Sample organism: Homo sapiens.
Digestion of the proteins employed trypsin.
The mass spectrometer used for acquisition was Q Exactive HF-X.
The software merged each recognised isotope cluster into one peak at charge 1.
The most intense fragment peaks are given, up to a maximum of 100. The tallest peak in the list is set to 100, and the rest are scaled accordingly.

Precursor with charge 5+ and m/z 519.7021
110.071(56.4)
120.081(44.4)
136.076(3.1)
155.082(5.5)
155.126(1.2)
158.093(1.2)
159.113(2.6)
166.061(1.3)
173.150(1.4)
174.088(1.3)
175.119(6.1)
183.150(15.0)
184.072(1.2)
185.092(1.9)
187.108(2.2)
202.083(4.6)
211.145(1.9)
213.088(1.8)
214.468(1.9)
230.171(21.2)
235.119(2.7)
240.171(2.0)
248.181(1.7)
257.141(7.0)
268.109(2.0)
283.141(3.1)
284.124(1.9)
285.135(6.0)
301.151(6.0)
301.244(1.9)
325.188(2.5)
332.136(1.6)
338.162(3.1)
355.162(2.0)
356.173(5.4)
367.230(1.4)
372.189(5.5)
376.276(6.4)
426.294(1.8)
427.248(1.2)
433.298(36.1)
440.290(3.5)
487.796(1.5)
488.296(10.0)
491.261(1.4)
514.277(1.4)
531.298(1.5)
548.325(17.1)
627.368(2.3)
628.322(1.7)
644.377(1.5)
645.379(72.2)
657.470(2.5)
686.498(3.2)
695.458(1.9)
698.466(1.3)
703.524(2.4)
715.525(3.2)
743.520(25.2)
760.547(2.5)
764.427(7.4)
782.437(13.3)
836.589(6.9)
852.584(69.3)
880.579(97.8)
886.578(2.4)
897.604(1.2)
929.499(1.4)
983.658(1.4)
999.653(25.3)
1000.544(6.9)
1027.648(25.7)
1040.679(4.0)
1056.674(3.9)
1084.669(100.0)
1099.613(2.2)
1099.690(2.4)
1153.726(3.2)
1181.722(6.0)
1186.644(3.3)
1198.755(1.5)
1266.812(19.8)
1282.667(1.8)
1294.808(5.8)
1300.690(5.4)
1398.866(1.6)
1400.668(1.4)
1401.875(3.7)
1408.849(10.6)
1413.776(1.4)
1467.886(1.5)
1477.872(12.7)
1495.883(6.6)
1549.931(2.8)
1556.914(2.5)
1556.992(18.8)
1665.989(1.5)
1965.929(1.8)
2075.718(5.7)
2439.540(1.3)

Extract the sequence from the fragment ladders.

The neutral mass of the precursor (m/z 519.7021, 5+) is 2593.474 Da.

The y series is read from the C-terminus and starts from water plus a proton (19.018):
y1 376.276: +357.258 = K(+229.16)
y2 433.298: +57.022 = G
y3 548.325: +115.027 = D
y4 645.379: +97.054 = P
y5 782.437: +137.058 = H
y6 929.499: +147.062 = F
y7 1000.544: +71.045 = A
y8 1099.613: +99.069 = V
y9 1186.644: +87.031 = S
y10 1300.690: +114.046 = N
y11 1413.776: +113.086 = L/I
MH+ minus the last y ion: 1180.71 = residues left unassigned

With a proton (1.007) as the starting point, the b ladder from the N-terminus reads:
b2 686.498: +685.491 = maybe K(+229.16) + V, after taking off the terminal +229.16; order not shown
b3 743.520: +57.022 = G
b4 880.579: +137.059 = H
b5 1027.648: +147.069 = F
b6 1084.669: +57.021 = G
b7 1181.722: +97.053 = P
b8 1294.808: +113.086 = L/I
b9 1408.849: +114.041 = N
b10 1495.883: +87.034 = S
b12 1665.989: +170.106 = maybe A + V, or G + L/I; order not shown

Sequence with mass gaps: [685.491]GHFGPLNSVAFHPDGK(+229.16). Read L as L or I.

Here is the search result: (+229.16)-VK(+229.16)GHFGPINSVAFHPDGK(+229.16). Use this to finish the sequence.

685.491 = (+229.16)-VK(+229.16) (calculated 685.489)
Whole peptide: calculated 2593.474 Da, measured 2593.474.

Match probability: 99%
Labelled peaks:
  110.071 imm H
  120.081 imm F
  155.082 internal GP
  159.113 internal SV-CO
  174.088 internal NS-CO
  183.150 internal PI-CO
  184.072 internal NS-H2O
  185.092 internal PD-CO
  187.108 internal SV
  202.083 internal NS
  211.145 internal PI
  213.088 internal PD
  230.171 whole tag
  235.119 internal HP
  257.141 internal HF-CO
  283.141 internal NSV-H2O
  285.135 internal HF
  301.151 internal NSV
  301.244 a1
  325.188 internal PIN
  356.173 internal AFH
  372.189 internal NSVA
  376.276 y1
  433.298 y2
  531.298 y3-NH3
  548.325 y3
  627.368 y4-H2O
  645.379 y4
  686.498 b2
  715.525 a3
  743.520 b3
  764.427 y5-H2O
  782.437 y5
  852.584 a4
  880.579 b4
  929.499 y6
  999.653 a5
  1000.544 y7
  1027.648 b5
  1056.674 a6
  1084.669 b6
  1099.613 y8
  1153.726 a7
  1181.722 b7
  1186.644 y9
  1266.812 a8
  1282.667 y10-H2O
  1294.808 b8
  1300.690 y10
  1408.849 b9
  1413.776 y11
  1467.886 a10
  1477.872 b10-H2O
  1495.883 b10
  1665.989 b12